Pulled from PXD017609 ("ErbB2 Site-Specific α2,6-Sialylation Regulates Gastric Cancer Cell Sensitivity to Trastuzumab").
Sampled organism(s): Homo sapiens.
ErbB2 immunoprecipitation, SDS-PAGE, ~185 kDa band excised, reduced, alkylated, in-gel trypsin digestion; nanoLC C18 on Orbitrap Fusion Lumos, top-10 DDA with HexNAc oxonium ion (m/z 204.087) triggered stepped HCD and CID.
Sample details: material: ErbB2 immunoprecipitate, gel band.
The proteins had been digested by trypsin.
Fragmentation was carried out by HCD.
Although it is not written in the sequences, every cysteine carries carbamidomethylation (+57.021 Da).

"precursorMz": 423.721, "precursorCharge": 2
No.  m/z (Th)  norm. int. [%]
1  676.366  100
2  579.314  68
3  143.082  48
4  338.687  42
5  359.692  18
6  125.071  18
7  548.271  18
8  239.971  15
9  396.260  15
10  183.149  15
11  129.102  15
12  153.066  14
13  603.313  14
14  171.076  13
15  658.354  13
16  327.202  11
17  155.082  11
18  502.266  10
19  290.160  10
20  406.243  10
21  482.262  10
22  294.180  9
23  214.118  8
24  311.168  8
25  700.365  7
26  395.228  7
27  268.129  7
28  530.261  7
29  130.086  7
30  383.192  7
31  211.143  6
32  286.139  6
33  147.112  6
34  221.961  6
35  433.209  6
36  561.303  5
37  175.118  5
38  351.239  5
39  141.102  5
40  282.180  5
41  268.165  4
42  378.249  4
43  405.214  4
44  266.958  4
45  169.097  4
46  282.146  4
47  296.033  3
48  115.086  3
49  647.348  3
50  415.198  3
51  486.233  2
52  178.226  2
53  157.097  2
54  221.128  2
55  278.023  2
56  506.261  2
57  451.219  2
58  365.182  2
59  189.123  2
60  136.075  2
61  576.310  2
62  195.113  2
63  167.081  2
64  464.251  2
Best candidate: (ac)-GAPPSTFK
Probability: 0.85
Alternative assignments: -
PTMs: acetylation on the N-terminus
Elemental formula: C39H59N9O12
Intensity explained: 62%
Bond coverage: 6 of 7
Protein match: Receptor tyrosine-protein kinase erbB-2 (ERBB2, P04626)
Order taken from the database: G1-A2
What each peak is: 147.112 y1; 294.180 y2; 395.228 y3; 482.262 y4; 579.314 y5; 290.160 y5 2+; 676.366 y6; 338.687 y6 2+; 171.076 b2; 268.129 b3; 365.182 b4; 129.102 y1-H2O; 130.086 y1-NH3; 464.251 y4-H2O; 561.303 y5-H2O; 658.354 y6-H2O; 153.066 b2-H2O; 143.082 a2; 141.102 internal AP-CO; 169.097 internal AP; 195.113 internal PP; 282.146 internal PPS; 286.139 internal PST; 383.192 internal PPST; 433.209 internal PSTF; 530.261 internal PPSTF